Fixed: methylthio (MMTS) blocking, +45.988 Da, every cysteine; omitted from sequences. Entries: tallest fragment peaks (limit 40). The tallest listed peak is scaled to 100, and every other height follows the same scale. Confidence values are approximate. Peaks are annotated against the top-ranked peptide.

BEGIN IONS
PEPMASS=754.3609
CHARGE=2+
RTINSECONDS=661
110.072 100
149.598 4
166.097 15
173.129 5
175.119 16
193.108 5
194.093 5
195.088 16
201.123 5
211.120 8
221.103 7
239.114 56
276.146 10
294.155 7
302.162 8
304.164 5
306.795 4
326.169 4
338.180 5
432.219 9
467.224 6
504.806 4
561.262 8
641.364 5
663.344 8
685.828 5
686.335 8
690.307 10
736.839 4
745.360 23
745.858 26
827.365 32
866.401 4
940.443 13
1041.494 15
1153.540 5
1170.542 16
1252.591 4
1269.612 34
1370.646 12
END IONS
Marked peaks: {"imm. H": 110.072, "b2": 239.114, "y10": 1269.612, "y6": 827.365, "p-NH3^2+": 745.858, "p-H2O^2+": 745.360, "y9": 1170.542, "y1": 175.119, "y8": 1041.494, "y7": 940.443, "y11": 1370.646, "y5": 690.307, "y3": 432.219, "y4": 561.262, "b6-H2O": 663.344, "y11^2+ 13C": 686.335, "a2": 211.120, "b2-H2O": 221.103, "b4": 467.224, "y11^2+": 685.828, "y2": 304.164, "b3": 338.180, "internal TV": 201.123, "internal TV-CO": 173.129, "y10-NH3": 1252.591}
Suggested sequence: HTVETLHEEQER (prob. 99%)
Elemental formula: C62H98N20O24 | Calculated monoisotopic mass: 1506.7063 Da | Explained intensity: 82% | Backbone bonds with an ion: 11 of 11 | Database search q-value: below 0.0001 | From protein: Paramyosin, long form (LOC103508718, A0A3Q0IRX6) | Position in protein: 1164-1175 | Observed mass: 1506.707 Da | Residues whose order the peaks leave open: none

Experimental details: Source organism: Diaphorina citri. The proteins had been digested by trypsin. Spectrometer: Q Exactive.